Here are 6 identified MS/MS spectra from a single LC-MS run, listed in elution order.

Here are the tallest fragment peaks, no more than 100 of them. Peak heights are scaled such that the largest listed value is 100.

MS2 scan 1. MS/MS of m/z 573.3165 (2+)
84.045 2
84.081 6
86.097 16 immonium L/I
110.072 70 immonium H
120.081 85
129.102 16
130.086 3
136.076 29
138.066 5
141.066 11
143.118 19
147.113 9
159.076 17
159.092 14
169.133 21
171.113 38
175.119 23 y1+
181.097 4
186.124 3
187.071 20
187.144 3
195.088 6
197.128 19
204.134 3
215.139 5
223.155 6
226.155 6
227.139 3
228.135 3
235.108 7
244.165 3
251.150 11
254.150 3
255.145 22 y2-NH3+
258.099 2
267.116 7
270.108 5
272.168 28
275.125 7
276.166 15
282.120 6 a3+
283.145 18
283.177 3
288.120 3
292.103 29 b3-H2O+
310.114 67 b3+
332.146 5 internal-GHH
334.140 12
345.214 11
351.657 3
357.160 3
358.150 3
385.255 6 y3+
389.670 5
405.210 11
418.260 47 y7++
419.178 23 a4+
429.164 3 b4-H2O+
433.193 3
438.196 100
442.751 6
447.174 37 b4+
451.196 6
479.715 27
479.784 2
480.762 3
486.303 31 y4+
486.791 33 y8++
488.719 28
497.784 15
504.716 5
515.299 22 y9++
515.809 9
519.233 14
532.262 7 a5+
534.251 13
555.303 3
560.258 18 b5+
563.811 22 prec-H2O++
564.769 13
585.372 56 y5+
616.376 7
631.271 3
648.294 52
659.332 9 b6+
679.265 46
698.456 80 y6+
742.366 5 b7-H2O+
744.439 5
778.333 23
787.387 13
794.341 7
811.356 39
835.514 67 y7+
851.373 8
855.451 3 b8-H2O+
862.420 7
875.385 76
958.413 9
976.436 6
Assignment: DGHHLVTLPR selected as M+1 - secure
Formula: C50H81N17O14
Stretches of unproven order: L8-P9

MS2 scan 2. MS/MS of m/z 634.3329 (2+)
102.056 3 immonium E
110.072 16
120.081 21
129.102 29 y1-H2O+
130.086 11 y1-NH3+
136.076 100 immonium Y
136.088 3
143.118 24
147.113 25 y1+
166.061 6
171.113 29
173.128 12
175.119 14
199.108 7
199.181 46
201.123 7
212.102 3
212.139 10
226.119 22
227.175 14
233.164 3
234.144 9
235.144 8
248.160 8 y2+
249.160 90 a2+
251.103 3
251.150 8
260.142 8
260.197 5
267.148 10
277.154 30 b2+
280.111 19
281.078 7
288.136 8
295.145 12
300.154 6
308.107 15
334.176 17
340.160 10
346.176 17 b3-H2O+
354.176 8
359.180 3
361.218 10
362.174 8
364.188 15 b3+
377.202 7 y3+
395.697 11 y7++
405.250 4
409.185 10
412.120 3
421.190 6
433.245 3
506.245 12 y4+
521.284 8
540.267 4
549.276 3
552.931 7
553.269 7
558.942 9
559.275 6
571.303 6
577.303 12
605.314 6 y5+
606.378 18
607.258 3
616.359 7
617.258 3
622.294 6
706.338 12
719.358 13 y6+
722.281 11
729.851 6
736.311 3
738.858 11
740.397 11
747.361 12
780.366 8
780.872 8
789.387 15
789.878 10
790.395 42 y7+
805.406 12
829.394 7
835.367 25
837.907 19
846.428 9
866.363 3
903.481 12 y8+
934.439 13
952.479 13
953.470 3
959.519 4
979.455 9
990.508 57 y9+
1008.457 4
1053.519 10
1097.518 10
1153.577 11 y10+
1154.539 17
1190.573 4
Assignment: IYSIANVEETK selected as M+1 - secure
Formula: C56H91N13O20
Stretches of unproven order: none

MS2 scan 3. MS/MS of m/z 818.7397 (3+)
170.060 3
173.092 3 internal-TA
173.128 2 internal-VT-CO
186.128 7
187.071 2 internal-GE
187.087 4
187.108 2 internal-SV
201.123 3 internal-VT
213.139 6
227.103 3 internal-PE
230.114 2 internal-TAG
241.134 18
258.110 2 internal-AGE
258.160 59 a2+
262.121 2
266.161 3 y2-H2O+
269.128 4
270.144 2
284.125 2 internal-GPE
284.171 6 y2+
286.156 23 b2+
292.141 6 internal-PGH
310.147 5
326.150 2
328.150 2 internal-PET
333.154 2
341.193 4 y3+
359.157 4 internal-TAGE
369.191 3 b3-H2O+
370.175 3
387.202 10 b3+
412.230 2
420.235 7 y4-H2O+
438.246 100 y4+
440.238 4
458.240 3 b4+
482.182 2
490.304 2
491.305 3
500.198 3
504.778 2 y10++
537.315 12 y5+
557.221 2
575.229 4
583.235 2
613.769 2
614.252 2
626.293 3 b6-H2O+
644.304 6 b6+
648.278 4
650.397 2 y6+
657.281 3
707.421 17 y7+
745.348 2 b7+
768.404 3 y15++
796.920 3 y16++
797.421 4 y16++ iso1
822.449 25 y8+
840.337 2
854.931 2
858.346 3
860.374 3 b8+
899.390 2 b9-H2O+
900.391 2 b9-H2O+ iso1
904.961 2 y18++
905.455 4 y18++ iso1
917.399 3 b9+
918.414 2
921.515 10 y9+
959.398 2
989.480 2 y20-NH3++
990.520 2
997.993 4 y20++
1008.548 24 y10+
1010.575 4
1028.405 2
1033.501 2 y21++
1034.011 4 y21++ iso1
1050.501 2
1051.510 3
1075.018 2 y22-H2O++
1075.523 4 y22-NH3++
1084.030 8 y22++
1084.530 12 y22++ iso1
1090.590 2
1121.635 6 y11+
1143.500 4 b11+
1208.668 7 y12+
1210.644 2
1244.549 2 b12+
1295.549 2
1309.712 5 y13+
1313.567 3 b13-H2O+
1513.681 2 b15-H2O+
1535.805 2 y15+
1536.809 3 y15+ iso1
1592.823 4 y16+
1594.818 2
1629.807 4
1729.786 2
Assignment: WVTAGETDGPETSLSVDGLVPGHK selected as M+2 - secure
Formula: C107H166N28O38
Stretches of unproven order: W1-V2, G5-E6, P10-E11, H23-K24

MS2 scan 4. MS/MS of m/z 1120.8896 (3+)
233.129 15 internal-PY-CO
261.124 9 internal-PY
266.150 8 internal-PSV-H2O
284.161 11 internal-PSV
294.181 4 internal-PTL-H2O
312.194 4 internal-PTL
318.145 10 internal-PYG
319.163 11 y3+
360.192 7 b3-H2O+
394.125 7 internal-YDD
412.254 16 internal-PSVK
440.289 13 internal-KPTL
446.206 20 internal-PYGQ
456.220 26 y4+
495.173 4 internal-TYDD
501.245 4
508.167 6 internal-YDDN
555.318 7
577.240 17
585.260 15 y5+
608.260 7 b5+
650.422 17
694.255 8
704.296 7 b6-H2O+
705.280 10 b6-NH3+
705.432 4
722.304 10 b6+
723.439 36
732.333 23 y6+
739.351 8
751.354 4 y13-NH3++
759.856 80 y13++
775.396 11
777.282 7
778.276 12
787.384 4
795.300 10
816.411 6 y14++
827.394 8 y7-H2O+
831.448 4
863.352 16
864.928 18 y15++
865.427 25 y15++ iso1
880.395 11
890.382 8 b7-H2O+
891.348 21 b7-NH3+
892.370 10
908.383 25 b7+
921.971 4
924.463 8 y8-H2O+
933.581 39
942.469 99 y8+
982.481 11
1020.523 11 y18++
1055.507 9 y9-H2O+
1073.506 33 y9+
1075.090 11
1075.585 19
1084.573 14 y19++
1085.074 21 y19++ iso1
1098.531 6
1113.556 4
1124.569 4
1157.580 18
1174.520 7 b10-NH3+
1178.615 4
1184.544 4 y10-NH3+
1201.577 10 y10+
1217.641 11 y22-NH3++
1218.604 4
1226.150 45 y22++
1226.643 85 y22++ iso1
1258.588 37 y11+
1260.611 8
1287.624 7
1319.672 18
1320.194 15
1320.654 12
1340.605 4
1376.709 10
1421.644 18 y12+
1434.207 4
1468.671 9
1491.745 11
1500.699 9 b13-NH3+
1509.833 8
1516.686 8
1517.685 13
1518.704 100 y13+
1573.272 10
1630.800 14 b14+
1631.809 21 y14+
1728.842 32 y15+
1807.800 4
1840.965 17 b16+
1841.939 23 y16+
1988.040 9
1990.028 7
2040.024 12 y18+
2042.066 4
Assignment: ITYDDNWPSVKPTLPLPYGQMPIFEHDGK selected as M+2 - secure
Formula: C156H228N36O45S
Stretches of unproven order: I1-D5, P8-V10, P12-T13, P22-I23, D27-K29

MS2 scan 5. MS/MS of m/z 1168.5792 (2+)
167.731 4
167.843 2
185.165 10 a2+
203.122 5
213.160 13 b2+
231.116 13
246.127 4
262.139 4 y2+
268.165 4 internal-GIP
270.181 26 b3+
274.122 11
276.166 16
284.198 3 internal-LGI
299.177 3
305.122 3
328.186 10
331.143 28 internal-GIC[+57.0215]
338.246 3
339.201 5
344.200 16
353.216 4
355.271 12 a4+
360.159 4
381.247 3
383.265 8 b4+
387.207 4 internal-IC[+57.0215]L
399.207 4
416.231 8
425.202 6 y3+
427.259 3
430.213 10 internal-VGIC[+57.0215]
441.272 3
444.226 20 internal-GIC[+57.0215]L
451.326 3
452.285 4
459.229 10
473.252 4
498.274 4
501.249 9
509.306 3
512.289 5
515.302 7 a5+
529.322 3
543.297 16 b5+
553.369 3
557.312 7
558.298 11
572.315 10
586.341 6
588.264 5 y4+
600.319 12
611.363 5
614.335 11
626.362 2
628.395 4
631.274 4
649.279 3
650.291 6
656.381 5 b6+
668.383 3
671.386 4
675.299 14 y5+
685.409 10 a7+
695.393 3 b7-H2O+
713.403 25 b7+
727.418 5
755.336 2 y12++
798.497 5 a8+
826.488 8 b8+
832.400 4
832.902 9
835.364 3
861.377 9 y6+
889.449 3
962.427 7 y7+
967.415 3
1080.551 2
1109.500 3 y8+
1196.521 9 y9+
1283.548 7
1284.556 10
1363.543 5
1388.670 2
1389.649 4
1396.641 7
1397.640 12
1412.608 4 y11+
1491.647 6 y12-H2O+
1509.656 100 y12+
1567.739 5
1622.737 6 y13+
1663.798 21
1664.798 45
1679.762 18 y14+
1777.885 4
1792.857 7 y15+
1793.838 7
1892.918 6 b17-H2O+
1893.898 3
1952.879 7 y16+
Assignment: IVGIC[+57.0215]LGIPSESFTWSYYDK selected as M+1 - probable
Formula: C109H159N23O32S
Stretches of unproven order: I1-V2, S10-E11, D19-K20

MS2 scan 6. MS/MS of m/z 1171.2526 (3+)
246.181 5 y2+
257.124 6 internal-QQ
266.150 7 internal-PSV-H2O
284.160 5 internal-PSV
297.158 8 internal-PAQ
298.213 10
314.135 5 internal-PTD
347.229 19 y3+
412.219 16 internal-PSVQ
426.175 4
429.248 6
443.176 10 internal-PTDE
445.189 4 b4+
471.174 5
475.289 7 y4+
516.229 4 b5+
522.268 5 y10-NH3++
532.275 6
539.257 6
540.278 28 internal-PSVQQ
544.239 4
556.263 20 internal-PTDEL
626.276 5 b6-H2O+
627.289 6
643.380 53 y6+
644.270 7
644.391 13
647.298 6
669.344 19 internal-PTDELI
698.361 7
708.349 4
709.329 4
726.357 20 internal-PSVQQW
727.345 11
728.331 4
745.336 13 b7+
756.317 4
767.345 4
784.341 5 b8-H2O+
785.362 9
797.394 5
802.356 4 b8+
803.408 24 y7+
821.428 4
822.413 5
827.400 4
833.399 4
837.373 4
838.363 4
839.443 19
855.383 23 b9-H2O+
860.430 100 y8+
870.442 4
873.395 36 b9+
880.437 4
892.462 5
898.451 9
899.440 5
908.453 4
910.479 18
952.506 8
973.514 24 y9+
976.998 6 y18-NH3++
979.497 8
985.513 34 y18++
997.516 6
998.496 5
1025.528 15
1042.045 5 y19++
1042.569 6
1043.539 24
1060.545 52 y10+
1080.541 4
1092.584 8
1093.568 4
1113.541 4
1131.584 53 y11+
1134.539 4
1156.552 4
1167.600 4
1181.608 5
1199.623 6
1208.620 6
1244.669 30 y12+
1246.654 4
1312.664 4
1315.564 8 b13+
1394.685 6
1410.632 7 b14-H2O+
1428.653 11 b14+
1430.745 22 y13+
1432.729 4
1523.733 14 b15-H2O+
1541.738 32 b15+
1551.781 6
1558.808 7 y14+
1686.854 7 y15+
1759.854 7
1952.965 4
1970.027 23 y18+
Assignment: TEVDAQTGAPTDELIPSVQQWLASLGC[+57.0215]PAQTVK selected as M+1 - secure
Formula: C152H244N40O53S
Stretches of unproven order: T1-D4, Q6-T7, P10-E13, P16-V18, P28-A29, V32-K33

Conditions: The sample comes from Psylliodes chrysocephalus. The digest was prepared with trypsin. Setup: Q Exactive, HCD.